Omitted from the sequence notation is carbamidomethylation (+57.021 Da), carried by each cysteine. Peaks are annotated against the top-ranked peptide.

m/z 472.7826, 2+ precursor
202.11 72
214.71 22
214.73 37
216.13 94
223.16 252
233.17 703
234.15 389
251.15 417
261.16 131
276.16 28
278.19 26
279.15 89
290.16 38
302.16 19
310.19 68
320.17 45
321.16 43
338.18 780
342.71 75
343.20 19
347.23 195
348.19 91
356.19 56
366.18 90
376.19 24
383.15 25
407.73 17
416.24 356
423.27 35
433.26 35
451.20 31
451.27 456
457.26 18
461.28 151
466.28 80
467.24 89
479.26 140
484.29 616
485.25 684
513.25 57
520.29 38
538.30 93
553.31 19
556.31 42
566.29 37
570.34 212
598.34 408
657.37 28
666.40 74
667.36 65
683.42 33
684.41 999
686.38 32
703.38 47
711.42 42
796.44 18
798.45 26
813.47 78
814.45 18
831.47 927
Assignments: {"y2": 234.15, "y3": 347.23, "y4": 484.29, "y5": 684.41, "y5^2": 342.71, "y6": 831.47, "y6^2": 416.24, "b2": 261.16, "b3": 461.28, "b4": 598.34, "b5": 711.42, "b6": 798.45, "y2-H2O": 216.13, "y4-H2O": 466.28, "y5-H2O": 666.40, "y6-H2O": 813.47, "y6-NH3": 814.45, "a2": 233.17, "a4": 570.34, "a5": 683.42, "int(HI-CO)": 223.16, "int(HI)": 251.15, "int(K[Lactyl]H-CO)": 310.19, "int(K[Lactyl]H)": 338.18, "int(FK[Lactyl])": 348.19, "int(K[Lactyl]HI)": 451.27, "int(FK[Lactyl]H)": 485.25, "int(K[Lactyl]HIS)": 538.30}
Candidates: {"IFK[Lactyl]HISK": "75%"}
Measured neutral mass: 943.551 Da

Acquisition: Source species: Homo sapiens. The sample: strain: HepG2; material: cells; health: hepatoblastoma; genotype: SIRT1 knockout; extract: lysine lactylation peptide enrichment (pan anti-Kla). Protein cleavage by trypsin. These are HCD spectra acquired on Q Exactive HF.